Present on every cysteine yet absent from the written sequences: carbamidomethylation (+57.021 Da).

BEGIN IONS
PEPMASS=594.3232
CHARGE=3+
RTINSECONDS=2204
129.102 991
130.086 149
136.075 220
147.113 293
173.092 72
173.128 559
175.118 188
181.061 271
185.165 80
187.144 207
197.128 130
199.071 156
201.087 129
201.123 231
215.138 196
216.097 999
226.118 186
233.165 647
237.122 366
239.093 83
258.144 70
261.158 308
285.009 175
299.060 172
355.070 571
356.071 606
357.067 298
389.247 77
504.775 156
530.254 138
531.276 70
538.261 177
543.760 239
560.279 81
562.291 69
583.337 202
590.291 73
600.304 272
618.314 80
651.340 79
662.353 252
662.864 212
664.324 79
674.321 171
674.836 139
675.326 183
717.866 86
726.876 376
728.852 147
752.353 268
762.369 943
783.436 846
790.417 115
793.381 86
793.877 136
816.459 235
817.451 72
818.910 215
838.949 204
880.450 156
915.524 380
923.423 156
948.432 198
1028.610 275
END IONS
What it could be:
1) SQLESAHIVNEALNKK: fairly high, 90%
Modifications: none; Calculated monoisotopic mass: 1779.9479 Da; Bond coverage: 7 of 15; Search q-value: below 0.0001; Observed mass: 1779.948 Da; Order not shown by the fragments: S1-Q2, L3-A6, N10-L13, N14-K15
Fragment ions: 147.113 -> y1 | 389.247 -> y3 | 816.459 -> y7 | 915.524 -> y8 | 1028.610 -> y9 | 583.337 -> y10 2+ | 783.436 -> y14 2+ | 216.097 -> b2 | 129.102 -> y1-H2O | 130.086 -> y1-NH3 | 838.949 -> y15-NH3 2+ | 199.071 -> b2-NH3 | 531.276 -> b10-H2O 2+

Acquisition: The sample is from Nasonia vitripennis. Digestion: trypsin. Acquisition was done on Q Exactive HF.